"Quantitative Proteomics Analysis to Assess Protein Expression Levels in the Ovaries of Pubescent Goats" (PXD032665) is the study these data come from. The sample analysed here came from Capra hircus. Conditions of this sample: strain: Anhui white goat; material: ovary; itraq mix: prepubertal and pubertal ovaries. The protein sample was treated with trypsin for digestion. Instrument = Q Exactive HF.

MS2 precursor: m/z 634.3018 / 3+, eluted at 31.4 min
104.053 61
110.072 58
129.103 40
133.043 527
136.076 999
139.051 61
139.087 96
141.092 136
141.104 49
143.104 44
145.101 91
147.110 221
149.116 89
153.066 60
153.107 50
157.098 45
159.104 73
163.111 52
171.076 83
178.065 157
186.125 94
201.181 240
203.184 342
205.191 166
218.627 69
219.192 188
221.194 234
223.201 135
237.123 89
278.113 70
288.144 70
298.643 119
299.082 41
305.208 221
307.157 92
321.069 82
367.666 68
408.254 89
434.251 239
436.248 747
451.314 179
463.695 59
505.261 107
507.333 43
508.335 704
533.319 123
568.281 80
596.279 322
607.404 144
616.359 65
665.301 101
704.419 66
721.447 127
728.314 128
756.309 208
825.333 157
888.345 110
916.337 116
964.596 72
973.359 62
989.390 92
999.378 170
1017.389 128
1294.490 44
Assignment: (+304.21)-MC(+57.02)C(+57.02)C(+57.02)TYNVGK(+304.21)
Reliability: very high
Mods: an iTRAQ 8-plex tag on the N-terminus, carbamidomethylation on C2, carbamidomethylation on C3, carbamidomethylation on C4 and an iTRAQ 8-plex tag on K10
Calculated monoisotopic mass: 1899.8925 Da
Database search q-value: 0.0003
Neutral mass: 1899.884 Da
Order not fixed by the main ion series: none
Peaks accounted for: 104.05 [imm(M)], 129.10 [int(VG-CO)], 133.04 [imm(C(cam))], 136.08 [imm(Y)], 157.10 [int(VG)], 278.11 [int(YN)], 305.21 [cleaved tag], 321.07 [int(C(+57.02)C(+57.02))], 408.25 [a1], 436.25 [b1], 451.31 [y1], 508.34 [y2], 568.28 [a2], 596.28 [b2], 607.40 [y3], 704.42 [y4-NH3], 721.45 [y4], 728.31 [a3], 756.31 [b3], 888.35 [a4], 916.34 [b4], 989.39 [a5], 999.38 [b5-H2O], 1017.39 [b5], 1294.49 [b7]